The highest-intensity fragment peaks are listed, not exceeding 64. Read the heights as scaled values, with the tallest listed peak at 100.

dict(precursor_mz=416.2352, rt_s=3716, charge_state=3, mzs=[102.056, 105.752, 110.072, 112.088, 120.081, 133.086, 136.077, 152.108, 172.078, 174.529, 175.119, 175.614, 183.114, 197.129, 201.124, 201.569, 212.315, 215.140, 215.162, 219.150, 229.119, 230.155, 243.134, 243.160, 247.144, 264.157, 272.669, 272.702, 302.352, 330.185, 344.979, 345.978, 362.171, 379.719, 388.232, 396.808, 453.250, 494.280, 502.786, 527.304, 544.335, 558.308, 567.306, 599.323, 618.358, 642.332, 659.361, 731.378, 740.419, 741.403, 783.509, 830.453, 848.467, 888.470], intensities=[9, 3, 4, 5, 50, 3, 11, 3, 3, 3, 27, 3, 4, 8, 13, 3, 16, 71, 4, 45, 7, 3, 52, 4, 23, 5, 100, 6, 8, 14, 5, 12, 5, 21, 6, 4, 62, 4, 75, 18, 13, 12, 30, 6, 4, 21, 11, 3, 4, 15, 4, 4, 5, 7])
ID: LEVFVDGGVRR
P(correct): 0.99
Modifications: none | Formula: C55H91N17O16 | Monoisotopic mass: 1245.6830 Da | Precursor mass error: +0.6 ppm | Matched intensity: 83% | Cleavages seen: 7 of 10 | Source protein: L-lactate dehydrogenase (cytochrome) (CYB2, P00175) | Taxon: Saccharomyces cerevisiae | Precursor neutral mass: 1245.684 Da | Order taken from the database: G7-R10
Assigned peaks:
y1 175.119
y5 544.335
y5(2+) 272.669
y6 659.361
y6(2+) 330.185
y7(2+) 379.719
y8(2+) 453.250
y9(2+) 502.786
y10(2+) 567.306
b2 243.134
y5-NH3 527.304
y5-NH3(2+) 264.157
y6-NH3 642.332
y7-H2O 740.419
y7-NH3 741.403
y8-NH3 888.470
y9-NH3(2+) 494.280
y10-H2O(2+) 558.308
a2 215.140
internal-EV-CO 201.124
internal-VF-CO 219.150
internal-EV 229.119
internal-VF 247.144
internal-FVD 362.171
immonium E 102.056
immonium R-NH3 112.088
immonium F 120.081

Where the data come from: The biological material was derived from Saccharomyces cerevisiae. Complexome profiling of yeast mitochondria: digitonin-solubilised mitochondrial protein assemblies were separated by blue native gel electrophoresis, the gel lane was cryo-sliced into 0.3 mm slices and each slice was analysed by quantitative LC-MS to build abundance-mass profiles for the mitochondrial proteome. The profiles were used to find assemblies and quality-control factors at the protein import gate. Sample conditions: material: isolated mitochondria; extract: digitonin-solubilised protein complexes, blue native gel slice; fraction: gel slice 113. Cleavage enzyme: trypsin. Instrument of acquisition: Orbitrap Exploris 480.